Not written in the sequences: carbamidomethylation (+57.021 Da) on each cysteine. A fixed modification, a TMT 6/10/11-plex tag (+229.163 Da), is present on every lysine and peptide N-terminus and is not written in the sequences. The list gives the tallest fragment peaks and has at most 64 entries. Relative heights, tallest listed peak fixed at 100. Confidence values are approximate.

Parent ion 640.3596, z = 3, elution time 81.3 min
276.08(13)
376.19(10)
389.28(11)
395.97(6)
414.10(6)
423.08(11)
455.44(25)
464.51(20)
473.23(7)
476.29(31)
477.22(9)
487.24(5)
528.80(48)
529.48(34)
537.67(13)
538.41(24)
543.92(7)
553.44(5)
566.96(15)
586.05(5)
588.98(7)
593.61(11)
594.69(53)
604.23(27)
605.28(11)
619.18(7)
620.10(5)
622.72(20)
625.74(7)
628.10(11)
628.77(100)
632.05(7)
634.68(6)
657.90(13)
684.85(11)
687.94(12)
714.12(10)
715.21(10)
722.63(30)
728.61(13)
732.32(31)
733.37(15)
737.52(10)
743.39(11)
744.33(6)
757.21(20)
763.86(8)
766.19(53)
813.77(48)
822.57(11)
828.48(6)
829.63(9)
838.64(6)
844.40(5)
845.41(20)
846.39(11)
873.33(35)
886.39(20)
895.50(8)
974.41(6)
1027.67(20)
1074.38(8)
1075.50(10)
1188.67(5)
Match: AITEVTTELQQSLTR
Estimated confidence: 99%
Next best: none found
Mods: only the fixed ones
Formula: C79[13C]4H144N21[15N]O29
Calculated monoisotopic mass: 1918.0574 Da
Error: -0.2 ppm
Explained intensity: 48%
Cleavages seen: 10 of 14
Precursor neutral mass: 1918.057 Da
Fragment matches: y2 +TR = 276.08 | y3 +L = 389.28 | y4 +S = 476.29 | y5 +Q = 604.23 | y6 +Q = 732.32 | y7 +L = 845.41 | y8 +E = 974.41 | y9 +T = 1075.50 | y9++ = 538.41 | y10++ +T = 588.98 | b5 = 743.39 | b6 +T = 844.40 | b7++ +T = 473.23 | b8 +E = 1074.38 | b8++ = 537.67 | b9++ +L = 594.69 | b11++ +QQ = 722.63 | b12++ +S = 766.19 | b13++ +L = 822.57 | b14++ +T = 873.33 | y7-NH3 = 828.48 | b8-H2O++ = 528.80 | a3 = 487.24 | y4 iso1 = 477.22 | y5 iso1 = 605.28 | y6 iso1 = 733.37 | y7 iso1 = 846.39

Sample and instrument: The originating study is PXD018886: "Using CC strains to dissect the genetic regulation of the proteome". The material is from Mus musculus. Recorded for this sample: material: liver; strain: Collaborative Cross inbred strains (mixed); mixed: 10 Collaborative Cross mice of both sexes plus pooled reference channel. Peptides were produced with trypsin as the protease. Data were collected with CID fragmentation on Orbitrap Fusion Lumos. Expect fragment mass errors of up to 0.5 m/z.